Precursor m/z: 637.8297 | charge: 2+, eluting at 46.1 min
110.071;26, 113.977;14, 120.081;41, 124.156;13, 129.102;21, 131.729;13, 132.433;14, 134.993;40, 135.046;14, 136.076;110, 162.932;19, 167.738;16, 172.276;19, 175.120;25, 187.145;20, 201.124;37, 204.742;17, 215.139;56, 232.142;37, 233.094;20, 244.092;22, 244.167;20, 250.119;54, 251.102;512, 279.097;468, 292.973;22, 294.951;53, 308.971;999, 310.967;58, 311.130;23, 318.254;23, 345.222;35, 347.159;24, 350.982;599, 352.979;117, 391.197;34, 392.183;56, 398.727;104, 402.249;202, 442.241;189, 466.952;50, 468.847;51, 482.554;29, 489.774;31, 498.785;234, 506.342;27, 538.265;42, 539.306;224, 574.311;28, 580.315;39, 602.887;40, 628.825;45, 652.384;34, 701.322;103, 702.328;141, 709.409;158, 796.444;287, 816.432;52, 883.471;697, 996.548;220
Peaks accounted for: 110.071 imm(H) | 136.076 imm(Y) | 175.120 y1 | 201.124 internal LS | 232.142 y2 | 251.102 a2 | 279.097 b2 | 345.222 y3 | 392.183 b3 | 398.727 y8++ | 402.249 y4 | 442.241 y9++ | 489.774 y10-H2O++ | 498.785 y10++ | 539.306 y5 | 580.315 y11++ | 628.825 prec-H2O++ | 652.384 y6 | 709.409 y7 | 796.444 y8 | 883.471 y9 | 996.548 y10
Peptide call: N[Deamidated]YLSSGLHGLGR
Confidence: 99%
Elemental formula: C55H87N17O18
Monoisotopic mass: 1273.6415 Da
Precursor error: +2.6 ppm
Backbone bonds with an ion: 11 of 11
Protein match: pre-mRNA splicing regulator USH1G (USH1G, Q495M9)
Protein positions: 320-331
Measured neutral mass: 1273.645 Da
Residues the ladder does not order: none

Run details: The sample material stems from Homo sapiens. Cleavage enzyme: trypsin. The data were collected using HCD fragmentation.